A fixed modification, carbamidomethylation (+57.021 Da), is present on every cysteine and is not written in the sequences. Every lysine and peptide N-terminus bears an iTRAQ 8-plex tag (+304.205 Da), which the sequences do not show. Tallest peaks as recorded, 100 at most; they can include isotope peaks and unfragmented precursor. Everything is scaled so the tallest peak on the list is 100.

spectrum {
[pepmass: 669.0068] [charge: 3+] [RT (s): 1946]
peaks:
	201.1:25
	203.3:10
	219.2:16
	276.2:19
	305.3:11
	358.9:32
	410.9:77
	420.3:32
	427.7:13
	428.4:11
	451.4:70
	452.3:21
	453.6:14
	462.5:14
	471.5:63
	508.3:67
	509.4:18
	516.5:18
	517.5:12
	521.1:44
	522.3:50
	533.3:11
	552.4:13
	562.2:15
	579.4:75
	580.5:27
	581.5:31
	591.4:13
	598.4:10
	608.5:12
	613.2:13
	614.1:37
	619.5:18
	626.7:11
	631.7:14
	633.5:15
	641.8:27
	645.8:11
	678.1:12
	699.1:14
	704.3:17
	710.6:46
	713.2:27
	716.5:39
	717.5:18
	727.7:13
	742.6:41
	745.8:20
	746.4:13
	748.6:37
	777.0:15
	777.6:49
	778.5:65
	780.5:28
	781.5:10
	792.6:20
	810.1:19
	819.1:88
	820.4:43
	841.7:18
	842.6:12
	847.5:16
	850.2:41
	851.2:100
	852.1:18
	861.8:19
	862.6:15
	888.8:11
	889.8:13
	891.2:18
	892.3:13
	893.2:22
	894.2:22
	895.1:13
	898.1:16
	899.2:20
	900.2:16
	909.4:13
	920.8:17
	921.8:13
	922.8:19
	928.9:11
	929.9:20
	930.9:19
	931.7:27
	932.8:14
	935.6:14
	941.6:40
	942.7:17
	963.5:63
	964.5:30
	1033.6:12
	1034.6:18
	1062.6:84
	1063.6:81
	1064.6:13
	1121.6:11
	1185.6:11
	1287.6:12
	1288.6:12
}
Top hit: FRPDM(ox)EEEEAK (0.99)
Modifications: oxidation on M5
Elemental formula: C72[13C]14H137N21[15N]2O29S
Theoretical neutral mass: 2004.0084 Da
Precursor mass error: -4.9 ppm
Bonds covered: 6 of 10
Protein: Proteasome subunit beta type-7 (Psmb7, Q9JHW0)
Stretches of unproven order: F1-R2, P3-D4, M5-E6
Peak annotations: 410.9 -> b4++ | 451.4 -> y1 | 522.3 -> y2 | 777.6 -> y10++ or b10++ | 742.6 -> b9++ | 780.5 -> y4 | 909.4 -> y5 | 613.2 -> b7++ | 608.5 -> b2 | 1185.6 -> y7 | 781.5 -> y4 isotope

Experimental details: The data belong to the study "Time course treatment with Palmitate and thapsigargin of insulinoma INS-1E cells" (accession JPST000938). Biological source: Rattus rattus. Sample details: material: INS-1E insulinoma cells; strain: INS-1E. Protease: trypsin. Spectra were acquired by CID fragmentation; the instrument was LTQ Orbitrap Velos. The fragment scans are low resolution (about ±0.5 m/z).